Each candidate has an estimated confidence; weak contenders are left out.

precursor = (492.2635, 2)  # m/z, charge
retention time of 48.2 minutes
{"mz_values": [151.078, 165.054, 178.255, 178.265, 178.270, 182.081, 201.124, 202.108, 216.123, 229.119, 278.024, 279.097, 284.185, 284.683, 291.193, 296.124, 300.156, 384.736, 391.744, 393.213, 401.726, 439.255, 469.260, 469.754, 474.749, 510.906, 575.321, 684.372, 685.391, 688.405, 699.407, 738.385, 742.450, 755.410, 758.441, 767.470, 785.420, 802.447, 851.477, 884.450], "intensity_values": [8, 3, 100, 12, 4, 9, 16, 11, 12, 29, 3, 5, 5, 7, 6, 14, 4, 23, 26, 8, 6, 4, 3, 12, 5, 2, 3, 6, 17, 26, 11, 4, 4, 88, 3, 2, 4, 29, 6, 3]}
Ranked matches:
  VEAKFINY, 0.99
PTMs: none
Calculated monoisotopic mass: 982.5124 Da
Bonds covered: 6 of 7
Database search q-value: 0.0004
From protein: Nucleophosmin (NPM1, P06748)
Measured neutral mass: 982.512 Da
Residues the ladder does not order: K4-F5
Ions assigned: {"182.08": "y1+", "201.12": "a2+", "229.12": "b2+", "279.10": "y2-NH3+", "296.12": "y2+", "300.16": "b3+", "393.21": "b7-NH3++", "401.73": "b7++", "575.32": "b5+", "684.37": "y5+", "688.41": "b6+", "738.39": "y6-NH3+", "755.41": "y6+", "785.42": "b7-NH3+", "802.45": "b7+", "884.45": "y7+"}

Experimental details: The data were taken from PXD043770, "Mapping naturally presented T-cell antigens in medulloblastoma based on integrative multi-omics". The material is from Homo sapiens. Sample details: material: brain tumor tissue; clinical group: medulloblastoma; extract: HLA class I immunoprecipitation (W6/32). Protease treatment was omitted before the peptides were measured. Acquisition details: instrument Orbitrap Fusion Lumos, fragmentation CID.